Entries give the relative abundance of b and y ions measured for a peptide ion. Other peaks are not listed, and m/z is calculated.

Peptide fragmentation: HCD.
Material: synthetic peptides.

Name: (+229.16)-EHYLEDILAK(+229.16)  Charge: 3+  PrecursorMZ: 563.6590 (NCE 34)
248.639, 30 [b2++]; 330.171, 190 [b3++]; 359.213, 20 [b1]; 376.276, 180 [y1]
386.713, 130 [b4++]; 447.313, 500 [y2]; 451.234, 140 [b5++]; 496.272, 240 [b2]
508.748, 999 [b6++]; 560.397, 390 [y3]; 565.290, 40 [b7++]; 659.335, 150 [b3]
673.481, 60 [y4]; 772.419, 50 [b4]; 788.508, 70 [y5]; 901.462, 20 [b5]
917.551, 60 [y6]; 1016.489, 170 [b6]; 1129.573, 20 [b7]

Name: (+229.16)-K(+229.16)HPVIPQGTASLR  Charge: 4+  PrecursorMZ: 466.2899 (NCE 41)
175.119, 130 [y1]; 242.167, 30 [b2+++]; 288.203, 20 [y2]; 294.218, 100 [b1++]
307.541, 20 [b4+++]; 362.747, 999 [b2++]; 375.235, 90 [y3]; 411.274, 260 [b3++]
415.230, 10 [y8++]; 446.272, 120 [y4]; 460.808, 619 [b4++]; 517.350, 160 [b5++]
547.320, 50 [y5]; 587.428, 130 [b1]; 604.341, 350 [y6]; 629.905, 10 [b7++]
724.487, 90 [b2]; 732.400, 150 [y7]; 829.453, 150 [y8]

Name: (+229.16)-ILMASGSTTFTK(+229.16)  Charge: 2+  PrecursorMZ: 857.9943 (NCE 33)
343.254, 999 [b1]; 376.276, 549 [y1]; 456.338, 769 [b2]; 477.323, 270 [y2]
587.379, 579 [b3]; 624.392, 190 [y3]; 658.416, 380 [b4]; 725.440, 170 [y4]
745.448, 200 [b5]; 802.469, 100 [b6]; 826.487, 160 [y5]; 889.501, 70 [b7]
913.519, 90 [y6]; 970.541, 270 [y7]; 990.549, 70 [b8]; 1057.573, 330 [y8]
1091.597, 70 [b9]; 1128.610, 280 [y9]; 1238.665, 50 [b10]; 1259.650, 260 [y10]
1339.713, 50 [b11]; 1372.734, 320 [y11]

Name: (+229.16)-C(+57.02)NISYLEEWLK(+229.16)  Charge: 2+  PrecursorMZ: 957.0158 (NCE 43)
376.276, 999 [y1]; 390.201, 410 [b1]; 489.360, 500 [y2]; 504.244, 569 [b2]
617.328, 240 [b3]; 675.439, 160 [y3]; 704.360, 340 [b4]; 804.482, 70 [y4]
867.423, 220 [b5]; 933.524, 50 [y5]; 980.507, 120 [b6]; 1046.608, 30 [y6]
1109.550, 90 [b7]; 1238.592, 40 [b8]

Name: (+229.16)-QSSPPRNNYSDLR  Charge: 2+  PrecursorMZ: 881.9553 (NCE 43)
175.119, 300 [y1]; 288.203, 999 [y2]; 358.229, 140 [b1]; 403.230, 10 [y3]
445.261, 110 [b2]; 490.262, 20 [y4]; 532.293, 180 [b3]; 616.313, 20 [y10++]
629.346, 10 [b4]; 653.325, 10 [y5]; 738.357, 90 [b11++]; 794.899, 20 [b12++]
881.411, 30 [y7]; 1475.708, 70 [b11]

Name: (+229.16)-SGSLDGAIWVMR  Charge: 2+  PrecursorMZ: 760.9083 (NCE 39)
175.119, 470 [y1]; 306.159, 90 [y2]; 317.202, 150 [b1]; 374.224, 50 [b2]
405.228, 70 [y3]; 461.256, 160 [b3]; 574.340, 60 [b4]; 591.307, 90 [y4]
689.367, 500 [b5]; 704.391, 30 [y5]; 746.388, 220 [b6]; 775.428, 30 [y6]
817.425, 659 [b7]; 832.450, 999 [y7]; 930.509, 639 [b8]; 947.477, 110 [y8]
1060.561, 60 [y9]; 1116.589, 140 [b9]; 1147.593, 60 [y10]; 1204.614, 150 [y11]
1215.657, 80 [b10]; 1346.698, 90 [b11]

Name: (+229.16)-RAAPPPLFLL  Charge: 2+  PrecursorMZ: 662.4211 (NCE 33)
132.102, 10 [y1]; 245.186, 150 [y2]; 361.729, 210 [b5++]; 386.271, 20 [b1]
392.254, 20 [y3]; 410.256, 190 [b6++]; 466.798, 569 [b7++]; 528.346, 80 [b3]
540.332, 999 [b8++]; 596.874, 460 [b9++]; 602.391, 10 [y5]; 625.398, 20 [b4]
699.444, 30 [y6]; 722.451, 10 [b5]; 796.497, 40 [y7]; 932.588, 190 [b7]
1079.656, 160 [b8]

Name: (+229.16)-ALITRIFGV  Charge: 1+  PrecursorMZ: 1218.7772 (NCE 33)
301.207, 305 [b1]; 414.291, 874 [b2]; 527.375, 999 [b3]; 591.361, 222 [y5]
628.423, 486 [b4]; 692.409, 180 [y6]; 784.524, 930 [b5]; 805.493, 83 [y7]
897.608, 180 [b6]; 918.577, 97 [y8]; 1044.677, 250 [b7]; 1101.698, 236 [b8]

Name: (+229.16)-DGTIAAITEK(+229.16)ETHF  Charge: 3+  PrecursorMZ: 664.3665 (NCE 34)
303.145, 769 [y2]; 345.197, 440 [b1]; 402.219, 40 [b2]; 404.193, 240 [y3]
445.750, 100 [y5++]; 503.266, 330 [b3]; 510.272, 50 [y6++]; 533.235, 60 [y4]
560.795, 170 [y7++]; 616.350, 589 [b4]; 652.856, 40 [y9++]; 687.387, 709 [b5]
729.932, 280 [b10++]; 758.425, 999 [b6]; 794.453, 649 [b11++]; 844.977, 569 [b12++]
871.509, 180 [b7]; 890.493, 130 [y5]; 972.556, 70 [b8]; 1019.536, 90 [y6]
1101.599, 40 [b9]; 1120.584, 220 [y7]; 1233.668, 50 [y8]

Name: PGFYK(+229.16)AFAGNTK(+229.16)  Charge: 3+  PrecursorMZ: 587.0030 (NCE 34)
155.081, 460 [b2]; 302.150, 320 [b3]; 376.276, 310 [y1]; 411.739, 559 [b5++]
447.258, 380 [b6++]; 465.213, 40 [b4]; 477.323, 300 [y2]; 520.792, 100 [b7++]
556.311, 40 [b8++]; 584.821, 20 [b9++]; 591.366, 200 [y3]; 641.843, 20 [b10++]
647.898, 290 [y8++]; 648.388, 999 [y4]; 692.367, 10 [b11++]; 719.425, 869 [y5]
729.429, 280 [y9++]; 802.964, 160 [y10++]; 822.471, 60 [b5]; 831.474, 270 [y11++]
866.493, 220 [y6]; 893.508, 40 [b6]; 937.530, 140 [y7]; 1040.577, 10 [b7]

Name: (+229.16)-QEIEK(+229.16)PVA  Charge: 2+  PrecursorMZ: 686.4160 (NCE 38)
286.176, 120 [y3]; 358.229, 480 [b1]; 487.271, 679 [b2]; 543.832, 999 [b5++]
592.358, 200 [b6++]; 600.355, 350 [b3]; 641.892, 599 [b7++]; 643.434, 410 [y4]
729.398, 629 [b4]; 772.477, 220 [y5]; 885.561, 200 [y6]; 1014.603, 250 [y7]
1086.656, 70 [b5]

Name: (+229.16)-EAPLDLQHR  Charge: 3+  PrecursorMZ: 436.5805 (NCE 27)
156.593, 30 [y2++]; 175.119, 90 [y1]; 220.622, 20 [y3++]; 277.164, 190 [y4++]
312.178, 190 [y2]; 334.677, 90 [y5++]; 359.213, 50 [b1]; 430.250, 999 [b2]
439.746, 40 [y7++]; 440.236, 340 [y3]; 475.264, 20 [y8++]; 527.303, 50 [b3]
553.320, 200 [y4]; 567.311, 10 [b8++]; 640.387, 100 [b4]; 668.347, 390 [y5]
755.414, 320 [b5]; 781.432, 50 [y6]; 868.498, 30 [b6]; 996.556, 20 [b7]

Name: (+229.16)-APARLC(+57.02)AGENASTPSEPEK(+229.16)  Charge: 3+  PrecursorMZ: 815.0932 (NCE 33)
301.207, 180 [b1]; 301.689, 90 [y3++]; 376.276, 260 [y1]; 458.253, 260 [y6++]
485.279, 40 [b7++]; 505.318, 60 [y2]; 508.777, 80 [y7++]; 578.311, 90 [b9++]
602.371, 999 [y3]; 635.332, 240 [b10++]; 670.851, 230 [b11++]; 714.367, 390 [b12++]
731.414, 90 [y4]; 764.891, 559 [b13++]; 818.446, 150 [y5]; 856.933, 90 [b15++]
915.498, 719 [y6]; 921.454, 260 [b16++]; 1016.546, 60 [y7]; 1072.036, 180 [y18++]
1103.578, 70 [y8]; 1340.694, 40 [b11]; 1528.774, 70 [b13]